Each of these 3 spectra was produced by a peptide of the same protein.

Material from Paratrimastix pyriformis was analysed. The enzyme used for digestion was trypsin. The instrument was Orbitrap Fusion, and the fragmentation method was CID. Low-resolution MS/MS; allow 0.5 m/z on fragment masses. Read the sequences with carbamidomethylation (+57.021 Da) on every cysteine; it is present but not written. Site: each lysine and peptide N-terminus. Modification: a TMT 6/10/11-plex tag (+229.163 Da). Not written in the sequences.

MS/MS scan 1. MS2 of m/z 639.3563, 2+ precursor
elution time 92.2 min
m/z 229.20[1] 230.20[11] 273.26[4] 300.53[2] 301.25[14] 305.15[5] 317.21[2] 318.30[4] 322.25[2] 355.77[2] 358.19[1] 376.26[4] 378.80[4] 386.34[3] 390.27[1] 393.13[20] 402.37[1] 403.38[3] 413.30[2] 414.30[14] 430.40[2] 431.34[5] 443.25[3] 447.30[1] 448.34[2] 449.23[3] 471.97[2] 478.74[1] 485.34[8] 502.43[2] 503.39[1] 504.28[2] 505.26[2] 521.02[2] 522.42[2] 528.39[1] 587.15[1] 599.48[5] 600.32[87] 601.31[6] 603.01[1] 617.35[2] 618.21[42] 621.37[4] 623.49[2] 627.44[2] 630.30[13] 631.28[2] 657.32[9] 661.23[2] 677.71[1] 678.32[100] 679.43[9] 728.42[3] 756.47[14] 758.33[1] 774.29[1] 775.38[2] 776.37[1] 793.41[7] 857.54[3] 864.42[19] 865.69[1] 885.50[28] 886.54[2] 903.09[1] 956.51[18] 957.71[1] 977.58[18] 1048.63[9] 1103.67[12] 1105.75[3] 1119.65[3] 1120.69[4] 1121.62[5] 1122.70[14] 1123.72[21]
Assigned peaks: a1 = 273.26 | b1 = 301.25 | y2-NH3 = 305.15 | y3-NH3 = 376.26 | a2 = 386.34 | y3 = 393.13 | b2 = 414.30 | b3 = 485.34 | y4 = 522.42 | b4 = 600.32 | b4 isotope = 601.31 | y5 = 621.37 | precursor-H2O²⁺ = 630.30 | b5 = 657.32 | y6 = 678.32 | y6 isotope = 679.43 | a6 = 728.42 | b6 = 756.47 | y7 = 793.41 | a7 = 857.54 | y8 = 864.42 | b7 = 885.50 | b7 isotope = 886.54 | b8 = 956.51 | y9 = 977.58 | b9 = 1103.67
First choice: AIADGVEAFR (prob. 99%)

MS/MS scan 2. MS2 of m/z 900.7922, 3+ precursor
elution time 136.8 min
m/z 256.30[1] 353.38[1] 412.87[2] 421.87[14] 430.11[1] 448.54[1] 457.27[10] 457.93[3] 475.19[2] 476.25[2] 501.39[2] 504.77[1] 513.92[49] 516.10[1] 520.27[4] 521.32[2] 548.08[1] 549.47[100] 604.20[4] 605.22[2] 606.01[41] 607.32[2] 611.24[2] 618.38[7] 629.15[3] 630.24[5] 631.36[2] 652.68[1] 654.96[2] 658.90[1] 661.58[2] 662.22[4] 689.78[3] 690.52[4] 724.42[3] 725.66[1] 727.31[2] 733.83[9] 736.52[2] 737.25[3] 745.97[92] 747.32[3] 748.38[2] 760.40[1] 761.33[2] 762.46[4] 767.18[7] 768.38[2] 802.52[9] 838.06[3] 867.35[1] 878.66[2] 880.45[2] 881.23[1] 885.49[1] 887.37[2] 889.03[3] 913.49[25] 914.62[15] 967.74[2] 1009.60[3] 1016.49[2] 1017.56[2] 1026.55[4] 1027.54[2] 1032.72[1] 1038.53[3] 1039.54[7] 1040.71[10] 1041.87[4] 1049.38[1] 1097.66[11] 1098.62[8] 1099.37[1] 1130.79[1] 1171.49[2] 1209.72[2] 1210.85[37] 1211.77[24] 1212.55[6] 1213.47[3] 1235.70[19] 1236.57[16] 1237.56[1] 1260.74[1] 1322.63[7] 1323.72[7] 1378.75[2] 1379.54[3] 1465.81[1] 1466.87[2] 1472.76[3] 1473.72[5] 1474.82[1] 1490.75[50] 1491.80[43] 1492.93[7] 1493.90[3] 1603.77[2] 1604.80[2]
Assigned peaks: b6²⁺ = 421.87 | y4-H2O or b7²⁺ = 457.27 | y4 = 475.19 | b3 = 501.39 | b8²⁺ = 513.92 | b9²⁺ = 549.47 | y5 = 604.20 | y5 isotope = 605.22 | b10²⁺ = 606.01 | y10²⁺ = 618.38 | b13-H2O²⁺ = 724.42 | b13²⁺ = 733.83 | y13²⁺ = 745.97 | y14²⁺ = 802.52 | y7 = 880.45 | b7 = 913.49 | b7 isotope = 914.62 | y8 = 1009.60 | b8 = 1026.55 | b8 isotope = 1027.54 | b9 = 1097.66 | b9 isotope = 1098.62 | b10 = 1210.85 | b10 isotope = 1211.77 | y10 = 1235.70 | y10 isotope = 1236.57 | y11 = 1322.63 | y11 isotope = 1323.72 | b13 = 1465.81 | y13-H2O = 1472.76 | y13-NH3 = 1473.72 | y13-NH3 isotope = 1474.82 | y13 = 1490.75 | y13 isotope = 1491.80 | y14 = 1603.77 | y14 isotope = 1604.80
First choice: SLAEDPALALPASPEELYENEGR (prob. 99%)

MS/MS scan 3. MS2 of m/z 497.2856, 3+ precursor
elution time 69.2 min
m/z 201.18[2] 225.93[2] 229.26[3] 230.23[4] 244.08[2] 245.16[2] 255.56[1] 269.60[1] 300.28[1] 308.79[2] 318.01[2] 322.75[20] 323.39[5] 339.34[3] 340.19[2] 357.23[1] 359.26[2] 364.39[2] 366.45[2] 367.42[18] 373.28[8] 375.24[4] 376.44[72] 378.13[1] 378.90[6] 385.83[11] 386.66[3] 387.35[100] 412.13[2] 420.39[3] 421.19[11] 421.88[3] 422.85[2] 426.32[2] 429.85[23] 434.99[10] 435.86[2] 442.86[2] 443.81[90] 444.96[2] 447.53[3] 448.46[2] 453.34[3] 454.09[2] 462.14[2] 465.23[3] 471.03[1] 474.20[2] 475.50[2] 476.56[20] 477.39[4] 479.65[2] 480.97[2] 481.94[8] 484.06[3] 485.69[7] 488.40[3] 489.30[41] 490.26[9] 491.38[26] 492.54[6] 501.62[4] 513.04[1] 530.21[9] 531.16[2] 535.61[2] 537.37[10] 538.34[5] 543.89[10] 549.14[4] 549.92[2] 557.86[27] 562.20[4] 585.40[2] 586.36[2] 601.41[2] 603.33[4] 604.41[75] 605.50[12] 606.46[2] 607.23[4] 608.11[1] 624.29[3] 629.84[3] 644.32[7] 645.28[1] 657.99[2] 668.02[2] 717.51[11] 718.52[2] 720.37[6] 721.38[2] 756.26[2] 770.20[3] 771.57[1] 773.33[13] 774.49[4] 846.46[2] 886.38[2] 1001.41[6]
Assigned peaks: b3²⁺ = 322.75 | b1 = 367.42 | y1 = 376.44 | b4²⁺ = 387.35 | b5-H2O²⁺ = 434.99 | b5²⁺ = 443.81 | y6²⁺ = 480.97 | y2 = 489.30 | y2 isotope = 490.26 | precursor-H2O³⁺ = 491.38 | b2 = 530.21 | b2 isotope = 531.16 | b7²⁺ = 557.86 | y3-H2O = 586.36 | y3 = 604.41 | y3 isotope = 605.50 | b3 = 644.32 | b3 isotope = 645.28 | y4 = 717.51 | y4 isotope = 718.52 | b4 = 773.33 | b4 isotope = 774.49 | b5 = 886.38 | b6 = 1001.41
First choice: HYNELDIK (prob. 99%)

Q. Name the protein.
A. N-alpha-acetyltransferase 25 (PAPYR_5013, A0ABQ8UIZ6).

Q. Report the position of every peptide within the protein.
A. HYNELDIK (716-723), AIADGVEAFR (749-758), SLAEDPALALPASPEELYENEGR (1098-1120).

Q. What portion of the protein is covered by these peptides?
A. Of the 1157 residues in the protein, the peptides cover 41, or 4%.